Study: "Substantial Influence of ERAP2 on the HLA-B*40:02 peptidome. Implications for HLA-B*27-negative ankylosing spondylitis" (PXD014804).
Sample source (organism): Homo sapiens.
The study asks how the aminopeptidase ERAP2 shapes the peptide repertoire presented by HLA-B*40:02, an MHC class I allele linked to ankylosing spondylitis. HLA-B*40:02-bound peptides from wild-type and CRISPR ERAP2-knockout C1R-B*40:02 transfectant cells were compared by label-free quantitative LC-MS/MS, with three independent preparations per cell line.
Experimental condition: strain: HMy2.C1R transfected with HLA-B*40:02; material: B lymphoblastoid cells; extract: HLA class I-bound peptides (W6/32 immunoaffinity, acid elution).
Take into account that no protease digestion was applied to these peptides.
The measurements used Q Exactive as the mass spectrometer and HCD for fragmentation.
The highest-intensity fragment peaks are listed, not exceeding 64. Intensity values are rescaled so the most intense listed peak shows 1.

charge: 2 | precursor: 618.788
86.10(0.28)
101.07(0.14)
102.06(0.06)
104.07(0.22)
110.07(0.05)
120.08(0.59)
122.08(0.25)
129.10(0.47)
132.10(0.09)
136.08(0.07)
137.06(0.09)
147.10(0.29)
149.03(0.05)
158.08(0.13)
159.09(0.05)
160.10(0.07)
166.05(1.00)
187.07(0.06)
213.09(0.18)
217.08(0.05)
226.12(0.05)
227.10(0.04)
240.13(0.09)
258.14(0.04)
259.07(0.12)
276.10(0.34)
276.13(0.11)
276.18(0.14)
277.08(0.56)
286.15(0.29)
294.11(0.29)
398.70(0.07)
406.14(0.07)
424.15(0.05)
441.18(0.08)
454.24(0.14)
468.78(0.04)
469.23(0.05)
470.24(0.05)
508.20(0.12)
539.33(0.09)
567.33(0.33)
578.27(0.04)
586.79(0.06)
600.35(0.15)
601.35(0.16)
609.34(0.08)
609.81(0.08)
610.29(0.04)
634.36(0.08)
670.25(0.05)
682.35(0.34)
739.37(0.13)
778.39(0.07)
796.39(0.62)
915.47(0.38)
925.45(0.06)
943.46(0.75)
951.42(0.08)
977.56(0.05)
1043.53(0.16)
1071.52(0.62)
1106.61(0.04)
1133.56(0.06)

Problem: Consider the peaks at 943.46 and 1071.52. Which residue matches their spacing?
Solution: Subtraction gives 128.06, which matches the residue mass of glutamine (Q) (128.06).

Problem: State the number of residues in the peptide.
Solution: Its length is 11 residues.

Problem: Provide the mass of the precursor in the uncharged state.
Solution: 1235.561 Da, calculated as (m/z − 1.00728) × 2.

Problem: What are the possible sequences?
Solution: REPALDGGFQM(ox) (prob. 0.99)

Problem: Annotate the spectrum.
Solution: 166.05 (y1) | 943.46 (b9) | 796.39 (b8) | 1071.52 (b10) | 120.08 (F immonium) | 277.08 (y2-NH3) | 915.47 (a9) | 682.35 (b6) | 276.10 (y2-H2O) | 567.33 (b5) | 294.11 (y2) | 286.15 (b2) | 86.10 (L/I immonium) | 1043.53 (a10) | 454.24 (b4) | 101.07 (Q immonium) | 739.37 (b7) | 276.13 (internal-FQ) | 539.33 (a5) | 951.42 (y9) | 441.18 (y3) | 778.39 (b8-H2O) | 398.70 (b8(2+)) | 586.79 (precursor-CH4SO(2+)) | 102.06 (E immonium) | 925.45 (b9-H2O) | 670.25 (y6) | 424.15 (y3-NH3) | 227.10 (internal-EP)